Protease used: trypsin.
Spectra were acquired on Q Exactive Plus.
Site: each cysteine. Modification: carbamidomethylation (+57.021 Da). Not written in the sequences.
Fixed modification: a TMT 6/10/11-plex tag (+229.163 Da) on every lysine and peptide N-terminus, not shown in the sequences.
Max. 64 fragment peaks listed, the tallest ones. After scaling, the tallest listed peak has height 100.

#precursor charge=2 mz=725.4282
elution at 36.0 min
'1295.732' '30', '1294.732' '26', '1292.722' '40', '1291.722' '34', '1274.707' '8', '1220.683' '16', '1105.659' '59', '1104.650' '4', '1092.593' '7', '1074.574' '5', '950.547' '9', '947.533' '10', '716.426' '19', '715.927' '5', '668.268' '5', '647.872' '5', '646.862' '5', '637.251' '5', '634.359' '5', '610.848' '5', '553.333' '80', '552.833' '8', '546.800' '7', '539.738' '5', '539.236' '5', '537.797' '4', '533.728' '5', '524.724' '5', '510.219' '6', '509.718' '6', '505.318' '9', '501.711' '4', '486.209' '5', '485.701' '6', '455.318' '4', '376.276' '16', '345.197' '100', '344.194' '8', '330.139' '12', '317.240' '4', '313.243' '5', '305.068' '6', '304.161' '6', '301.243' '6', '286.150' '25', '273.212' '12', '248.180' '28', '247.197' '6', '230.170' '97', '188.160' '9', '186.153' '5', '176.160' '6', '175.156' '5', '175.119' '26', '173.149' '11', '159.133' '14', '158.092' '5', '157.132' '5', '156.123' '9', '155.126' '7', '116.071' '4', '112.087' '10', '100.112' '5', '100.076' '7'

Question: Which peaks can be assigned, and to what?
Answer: b1 (345.197), cleaved tag (230.170), y6++ (553.333), y6 (1105.659), precursor-H2O++ (716.426), y1 (376.276), y2 (505.318), b6 (1074.574), y3 (634.359), b6++ (537.797)

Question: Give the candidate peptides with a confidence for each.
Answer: N[Deamidated]GGKEEK [0.90]

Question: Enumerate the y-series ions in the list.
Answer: y1, y2, y3 and y6.

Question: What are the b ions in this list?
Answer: b1 and b6.

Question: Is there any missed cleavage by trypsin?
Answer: Count: 1. Location: after K4.